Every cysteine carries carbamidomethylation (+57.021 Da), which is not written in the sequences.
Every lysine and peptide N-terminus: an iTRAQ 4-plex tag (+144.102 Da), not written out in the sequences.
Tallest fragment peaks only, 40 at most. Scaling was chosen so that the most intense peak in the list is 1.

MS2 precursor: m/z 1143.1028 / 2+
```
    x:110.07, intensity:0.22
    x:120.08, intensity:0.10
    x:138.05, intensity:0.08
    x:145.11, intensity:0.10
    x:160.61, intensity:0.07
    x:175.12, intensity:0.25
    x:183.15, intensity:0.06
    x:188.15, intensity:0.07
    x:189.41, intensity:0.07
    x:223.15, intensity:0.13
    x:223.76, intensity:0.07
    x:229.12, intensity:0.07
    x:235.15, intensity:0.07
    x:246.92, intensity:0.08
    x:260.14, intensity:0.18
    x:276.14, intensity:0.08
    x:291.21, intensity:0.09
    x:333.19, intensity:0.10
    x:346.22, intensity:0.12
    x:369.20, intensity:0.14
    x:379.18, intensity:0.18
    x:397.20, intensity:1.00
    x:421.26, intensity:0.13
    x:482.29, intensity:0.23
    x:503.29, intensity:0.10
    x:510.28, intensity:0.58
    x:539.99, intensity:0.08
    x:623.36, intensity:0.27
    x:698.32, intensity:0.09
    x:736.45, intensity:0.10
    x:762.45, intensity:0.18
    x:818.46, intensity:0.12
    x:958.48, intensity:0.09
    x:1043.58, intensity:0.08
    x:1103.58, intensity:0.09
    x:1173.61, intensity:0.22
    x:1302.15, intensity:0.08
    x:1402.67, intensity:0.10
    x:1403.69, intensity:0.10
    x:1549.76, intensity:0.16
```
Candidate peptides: {"DHILLFNDAHFLMASLGAR": 0.99}
Molecular formula: C101[13C]3H161N28[15N]O27S; Monoisotopic mass: 2284.1908 Da; Intensity explained: 64%; Backbone bonds with an ion: 9 of 18; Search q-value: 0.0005; From protein: Tetratricopeptide repeat protein 38 (Ttc38, A3KMP2); Residues: 322-340; Species: Mus musculus; Precursor neutral mass: 2284.191 Da; Order not shown by the fragments: F6-D8, A9-F11, L12-A14, S15-A18
Interpreted peaks: {"110.07": "immonium H", "120.08": "immonium F", "145.11": "whole tag", "175.12": "y1", "260.14": "b1", "369.20": "a2", "379.18": "b2-H2O", "397.20": "b2", "482.29": "a3", "503.29": "y5", "510.28": "b3", "623.36": "b4", "736.45": "b5", "818.46": "y8", "1173.61": "y11", "1549.76": "y14"}

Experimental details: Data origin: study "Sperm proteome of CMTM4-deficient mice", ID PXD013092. The specimen is from Mus musculus. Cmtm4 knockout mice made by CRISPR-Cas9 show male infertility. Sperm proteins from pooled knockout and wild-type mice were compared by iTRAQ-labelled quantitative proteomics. Digestion of the proteins employed trypsin. The peptides were measured on Q Exactive.